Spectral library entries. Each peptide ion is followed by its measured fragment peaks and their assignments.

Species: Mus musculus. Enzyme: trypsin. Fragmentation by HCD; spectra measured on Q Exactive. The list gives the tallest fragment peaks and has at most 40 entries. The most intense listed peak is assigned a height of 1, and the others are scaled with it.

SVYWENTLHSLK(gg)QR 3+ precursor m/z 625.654
129.102 0.13
130.086 0.09
131.118 0.24
136.076 0.84 immonium Y
147.113 0.15
159.093 0.14 immonium W
159.113 1.00 a2
175.119 0.10 y1
187.107 0.27 b2
191.081 0.23
225.122 0.09
234.123 0.05
242.149 0.26
260.197 0.08
322.154 0.24 internal YW-CO
350.147 0.17 internal YW
400.230 0.14
441.748 0.09 y6(2+)
545.313 0.09 y3
570.330 0.05
596.831 0.10 y9-H2O(2+)
597.323 0.04 y9-NH3(2+)
605.833 0.18 y9(2+)
658.396 0.09 y4
661.353 0.23 y10-H2O(2+)
670.355 0.42 y10(2+)
686.703 0.14
715.713 0.08
745.431 0.33 y5
754.889 0.14 y11-NH3(2+)
763.397 0.50 y11(2+)
790.419 0.08
836.419 0.10 y12-NH3(2+)
844.930 0.53 y12(2+)
868.983 0.12
882.490 0.44 y6
995.568 0.11 y7
1096.620 0.08 y8
1210.676 0.08 y9
1339.705 0.10 y10
Match probability: 0.99

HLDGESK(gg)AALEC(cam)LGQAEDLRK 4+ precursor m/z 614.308
223.155 0.31 a2
251.150 0.54 b2
272.069 0.08 internal EC(cam)-H2O
290.081 0.08 internal EC(cam)
295.140 0.08
348.167 0.10 b3-H2O
403.165 0.19 internal LEC(cam)
416.298 0.43 y3
432.203 0.09 b7-H2O(2+)
458.745 0.20 y8(2+)
462.733 0.08
467.724 0.10 b8-H2O(2+)
476.728 0.17 b8(2+)
492.294 0.21
531.323 0.23 y4
552.242 0.70 b5
554.791 0.09
568.791 0.11 b10(2+)
595.301 0.42 y10(2+)
621.260 0.11 b6-H2O
633.313 0.08 b11(2+)
638.287 0.35
639.273 0.34 b6
650.820 0.19 y11-H2O(2+)
656.299 0.75
659.822 0.42 y11(2+)
660.366 0.38 y5
713.328 0.08 b12(2+)
716.363 0.42 y12(2+)
731.405 0.87 y6
732.004 0.08
751.883 0.55 y13(2+)
787.403 0.76 y14(2+)
859.460 0.27 y7
881.425 0.10
899.456 0.18 y8-NH3
916.484 1.00 y8
1029.564 0.39 y9
1189.594 0.29 y10
1318.652 0.10 y11
Match probability: 0.99

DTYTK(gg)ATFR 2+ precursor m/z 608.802
84.081 0.35
110.071 0.04
115.050 0.06
129.102 0.06
136.076 1.00 immonium Y
144.065 0.16
159.092 0.04
175.119 0.19 y1
189.087 0.31 a2
199.071 0.05 b2-H2O
217.082 0.20 b2
237.123 0.17 internal TY-CO
265.116 0.05 internal TY
314.181 0.04 internal K(gg)A
322.187 0.06 y2
362.133 0.13 b3-H2O
368.705 0.04 y5(2+)
419.231 0.22 y6(2+)
423.234 0.21 y3
443.742 0.05
491.757 0.13 y7-H2O(2+)
494.271 0.57 y4
500.764 0.24 y7(2+)
542.282 0.11 y8-H2O(2+)
551.780 0.15
590.784 0.05
599.800 0.06 prec-H2O(2+)
731.844 0.06
736.416 0.34 y5
837.459 0.75 y6
944.120 0.05
1000.519 0.33 y7
Match probability: 0.99

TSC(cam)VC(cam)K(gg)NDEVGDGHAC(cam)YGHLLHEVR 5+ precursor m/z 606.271
232.111 0.54 internal C(cam)V-CO
245.077 0.24 internal DE
248.069 0.21 internal SC(cam)
258.108 0.20
260.106 0.32 internal C(cam)V
270.647 0.16 y4(2+)
274.187 0.57 y2
331.106 0.28 b3-H2O
349.118 0.21 b3
357.176 0.19
403.230 0.19 y3
503.294 0.16
516.920 0.46 y13(3+)
517.263 0.21
517.587 0.16
540.288 0.77 y4
555.260 0.15 y14(3+)
574.270 0.95 y15(3+)
632.244 0.13 internal C(cam)K(gg)ND
642.316 0.25 y10(2+)
644.302 0.21
645.793 0.23
646.038 0.14
650.313 0.22 y17(3+)
653.371 0.79 y5
677.836 0.67 y11(2+)
688.647 0.20 y18(3+)
710.565 0.14
710.816 0.14
726.658 0.14 y19(3+)
746.366 0.13 y12(2+)
766.459 0.43 y6
774.873 0.43 y13(2+)
832.382 0.16 y14(2+)
860.719 0.16 y21(3+)
860.899 1.00 y15(2+)
910.442 0.23 y16(2+)
960.534 0.15 y8
974.948 0.14 y17(2+)
1354.654 0.16 y11
Match probability: 0.99

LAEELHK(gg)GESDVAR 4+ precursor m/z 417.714
115.050 0.18
120.080 0.45
129.102 0.51
130.086 0.16
136.076 0.61
141.102 0.38
147.113 0.31
155.081 0.11
157.133 0.41 a2
173.092 0.59
173.128 0.14
175.119 0.74 y1
185.092 0.16
185.128 0.20 b2
186.123 0.15
201.087 0.43
217.137 0.53
246.156 0.53 y2
259.093 0.12
271.141 0.21
282.662 0.12
345.224 0.83 y3
369.190 0.14
373.232 0.32
380.198 0.18
389.251 0.14
389.730 0.51
470.231 0.12
492.293 1.00
494.228 0.20
500.255 0.11
547.283 0.21 y5
556.774 0.14 y9(2+)
589.365 0.36
613.310 0.13 y10(2+)
622.329 0.13 internal ELHK(gg)
676.332 0.14 y6
731.300 0.16
733.350 0.52 y7
1662.662 0.13
Match probability: 0.99